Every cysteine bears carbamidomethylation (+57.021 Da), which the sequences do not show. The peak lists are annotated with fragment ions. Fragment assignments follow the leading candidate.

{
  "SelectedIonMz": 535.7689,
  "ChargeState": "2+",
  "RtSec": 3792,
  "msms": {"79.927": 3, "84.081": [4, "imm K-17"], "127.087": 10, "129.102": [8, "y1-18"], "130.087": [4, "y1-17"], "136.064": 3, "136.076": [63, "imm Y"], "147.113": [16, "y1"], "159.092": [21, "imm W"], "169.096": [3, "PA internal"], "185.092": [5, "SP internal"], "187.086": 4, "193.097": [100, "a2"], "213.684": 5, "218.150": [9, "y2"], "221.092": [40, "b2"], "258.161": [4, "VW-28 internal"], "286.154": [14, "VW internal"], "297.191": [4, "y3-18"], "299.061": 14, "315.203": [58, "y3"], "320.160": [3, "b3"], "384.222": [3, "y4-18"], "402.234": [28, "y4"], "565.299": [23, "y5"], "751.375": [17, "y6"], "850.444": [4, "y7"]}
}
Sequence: GYVWYSPAK (0.99)
Modifications: none | Elemental formula: C53H71N11O13 | Calculated monoisotopic mass: 1069.5233 Da | Precursor mass error: -0.0 ppm | Share of listed intensity explained: 92% | Backbone bonds with an ion: 7 of 8 | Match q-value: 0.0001 | Measured neutral mass: 1069.523 Da | Residues the ladder does not order: G1-Y2

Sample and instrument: In terms of species, the sample is from Microbacterium sp. LEw-1055. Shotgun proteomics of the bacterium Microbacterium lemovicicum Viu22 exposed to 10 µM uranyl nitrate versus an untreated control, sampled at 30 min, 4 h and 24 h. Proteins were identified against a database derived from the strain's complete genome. Digest: trypsin. Spectra were acquired on Q Exactive HF.